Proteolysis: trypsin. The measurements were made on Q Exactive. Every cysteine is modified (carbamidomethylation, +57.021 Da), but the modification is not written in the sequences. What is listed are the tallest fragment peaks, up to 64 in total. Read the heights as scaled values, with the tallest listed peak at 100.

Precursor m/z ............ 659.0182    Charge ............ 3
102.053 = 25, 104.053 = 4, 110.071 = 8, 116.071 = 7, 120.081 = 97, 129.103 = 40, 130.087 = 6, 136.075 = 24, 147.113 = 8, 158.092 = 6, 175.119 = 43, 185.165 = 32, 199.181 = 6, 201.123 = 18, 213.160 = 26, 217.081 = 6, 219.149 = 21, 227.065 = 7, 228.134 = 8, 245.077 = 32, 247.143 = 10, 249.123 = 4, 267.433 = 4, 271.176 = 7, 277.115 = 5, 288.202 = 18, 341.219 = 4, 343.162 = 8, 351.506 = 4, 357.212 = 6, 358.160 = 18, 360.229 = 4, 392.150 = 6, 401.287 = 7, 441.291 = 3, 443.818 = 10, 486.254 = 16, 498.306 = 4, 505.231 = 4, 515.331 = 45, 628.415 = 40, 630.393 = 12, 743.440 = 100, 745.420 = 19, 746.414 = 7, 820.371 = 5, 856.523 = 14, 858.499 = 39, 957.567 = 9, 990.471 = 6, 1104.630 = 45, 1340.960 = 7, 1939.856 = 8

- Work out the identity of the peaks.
  y1 +R at 175.119 | y2 +L at 288.202 | y3 +L at 401.287 | y4 +N at 515.331 | y5 +I at 628.415 | y6 +D at 743.440 | y7 +L at 856.523 | b3 +LKD at 357.212 | b4 +E at 486.254 | b6 +IF at 746.414 | b8 +ED at 990.471 | y1-NH3 at 158.092 | y2-NH3 at 271.176 | y4-NH3 at 498.306 | int. DE-CO at 217.081 | int. DE-H2O at 227.065 | int. IN at 228.134 | int. DE at 245.077 | int. INL at 341.219 | int. DIN at 343.162 | int. DEI at 358.160 | int. DEIF at 505.231 | immonium E at 102.053 | immonium F at 120.081

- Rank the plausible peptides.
  LKDEIFEDELDINLLR (confidence 98%)
Probable second peptide in the scan: IVFVIDQTLLR (2+, m/z 658.90): b2 at 213.160 | b3 at 360.229 | y5 at 630.393 | y6 at 745.420 | y7 at 858.499 | y8 at 957.567